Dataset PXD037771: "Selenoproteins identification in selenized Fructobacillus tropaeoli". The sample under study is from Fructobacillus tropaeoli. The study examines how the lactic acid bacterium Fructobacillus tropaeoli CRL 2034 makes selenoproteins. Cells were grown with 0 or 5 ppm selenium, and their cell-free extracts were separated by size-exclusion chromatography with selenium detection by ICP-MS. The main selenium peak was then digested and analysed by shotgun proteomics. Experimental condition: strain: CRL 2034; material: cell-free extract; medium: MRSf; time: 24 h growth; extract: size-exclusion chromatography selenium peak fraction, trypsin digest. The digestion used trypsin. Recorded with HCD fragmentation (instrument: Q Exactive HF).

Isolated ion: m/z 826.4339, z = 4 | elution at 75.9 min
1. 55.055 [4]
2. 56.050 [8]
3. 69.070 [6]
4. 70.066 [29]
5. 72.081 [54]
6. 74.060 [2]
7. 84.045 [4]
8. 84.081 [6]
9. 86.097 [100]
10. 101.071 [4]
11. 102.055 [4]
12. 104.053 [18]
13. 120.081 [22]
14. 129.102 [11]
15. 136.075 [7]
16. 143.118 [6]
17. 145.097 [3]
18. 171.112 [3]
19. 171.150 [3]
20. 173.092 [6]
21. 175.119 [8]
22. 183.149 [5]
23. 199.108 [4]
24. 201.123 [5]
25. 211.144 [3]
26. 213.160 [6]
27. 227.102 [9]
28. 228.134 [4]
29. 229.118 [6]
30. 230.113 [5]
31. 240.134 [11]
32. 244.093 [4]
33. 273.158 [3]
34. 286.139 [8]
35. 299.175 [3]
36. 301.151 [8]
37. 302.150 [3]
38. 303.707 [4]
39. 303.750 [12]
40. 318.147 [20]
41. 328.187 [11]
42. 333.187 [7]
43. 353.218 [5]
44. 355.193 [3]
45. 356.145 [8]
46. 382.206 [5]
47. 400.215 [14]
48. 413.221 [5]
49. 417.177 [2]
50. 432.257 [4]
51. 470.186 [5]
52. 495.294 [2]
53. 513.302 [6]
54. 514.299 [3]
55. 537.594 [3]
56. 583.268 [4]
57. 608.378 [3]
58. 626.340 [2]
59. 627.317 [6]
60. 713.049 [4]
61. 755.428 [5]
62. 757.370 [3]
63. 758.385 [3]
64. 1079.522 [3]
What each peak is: 175.119 y1, 333.187 y3, 432.257 y4, 626.340 y6, 757.370 y7, 537.594 y15+++, 173.092 b2, 230.113 b3, 301.151 b4, 400.215 b5, 513.302 b6, 755.428 b8, 382.206 b5-H2O, 495.294 b6-H2O, 608.378 b7-H2O, 74.060 a1, 145.097 a2, 273.158 a4, 143.118 internal AV-CO, 171.112 internal AV, 183.149 internal PI-CO, 199.108 internal EP-CO, 201.123 internal DI-CO, 211.144 internal PI, 213.160 internal VI, 227.102 internal EP, 228.134 internal NL, 229.118 internal DI, 244.093 internal EN, 286.139 internal AVD, 302.150 internal MAV, 328.187 internal VDI, 356.145 internal PEE, 413.221 internal PIMA, 417.177 internal MAVD, 470.186 internal PEEN, 583.268 internal PEENL, 627.317 internal PIMAVD, 70.066 Imm-P, 72.081 Imm-V, 84.045 Imm-E-H2O, 86.097 Imm-L/I, 102.055 Imm-E, 104.053 Imm-M
Rank 1: TAGAVILEPIMAVDIVVPEENLGDVMGHVSAR (fairly confident, 90%)
Modified residues: none
Error: +0.4 ppm
Bonds covered: 12 of 31
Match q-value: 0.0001
Species: Fructobacillus tropaeoli